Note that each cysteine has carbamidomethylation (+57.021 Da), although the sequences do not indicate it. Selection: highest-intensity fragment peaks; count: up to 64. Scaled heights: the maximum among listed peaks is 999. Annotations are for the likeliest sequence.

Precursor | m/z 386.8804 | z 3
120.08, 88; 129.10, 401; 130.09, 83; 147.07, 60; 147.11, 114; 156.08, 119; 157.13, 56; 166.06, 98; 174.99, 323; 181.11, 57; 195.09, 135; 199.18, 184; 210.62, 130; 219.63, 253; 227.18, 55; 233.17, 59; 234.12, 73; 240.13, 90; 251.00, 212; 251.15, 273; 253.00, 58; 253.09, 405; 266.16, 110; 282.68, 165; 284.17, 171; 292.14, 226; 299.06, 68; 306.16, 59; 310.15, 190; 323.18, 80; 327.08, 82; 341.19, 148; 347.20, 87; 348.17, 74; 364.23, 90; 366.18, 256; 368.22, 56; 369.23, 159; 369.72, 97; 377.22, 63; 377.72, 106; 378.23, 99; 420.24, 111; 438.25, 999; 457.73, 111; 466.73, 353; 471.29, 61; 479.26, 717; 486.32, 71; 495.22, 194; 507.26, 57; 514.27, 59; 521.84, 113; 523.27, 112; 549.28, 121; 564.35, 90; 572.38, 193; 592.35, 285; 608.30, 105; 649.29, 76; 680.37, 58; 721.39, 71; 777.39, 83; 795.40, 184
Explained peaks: y1-H2O 129.10, y1-NH3 130.09, y1 147.11, internal GH 195.09, a2 199.18, y4²⁺ 219.63, b2 227.18, b4²⁺ 240.13, internal IH 251.15, internal HD 253.09, y2-H2O 266.16, y2 284.17, internal PGH 292.14, y3-H2O 323.18, y3 341.19, b3 364.23, internal IHD 366.18, y4-H2O 420.24, y4 438.25, y8-H2O²⁺ 457.73, y8²⁺ 466.73, b4 479.26, internal HDLE 495.22, y9-H2O²⁺ 514.27, y9²⁺ 523.27, y5-H2O 549.28, a5 564.35, b5 592.35, y6 680.37, b6 721.39, y7-H2O 777.39, y7 795.40
Best hit: IIHDLEPGHK (prob. 99%)
Calculated mass: 1157.6193 Da
Bonds covered: 9 of 9
Precursor neutral mass: 1157.619 Da
Residues whose order the peaks leave open: none

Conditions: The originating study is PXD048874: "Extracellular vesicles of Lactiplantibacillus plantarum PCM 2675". Recorded for this sample: organism: Lactiplantibacillus plantarum; strain: PCM 2675; material: extracellular vesicles; medium: MRS agar. Digestion of the proteins employed trypsin. Spectra from Q Exactive HF.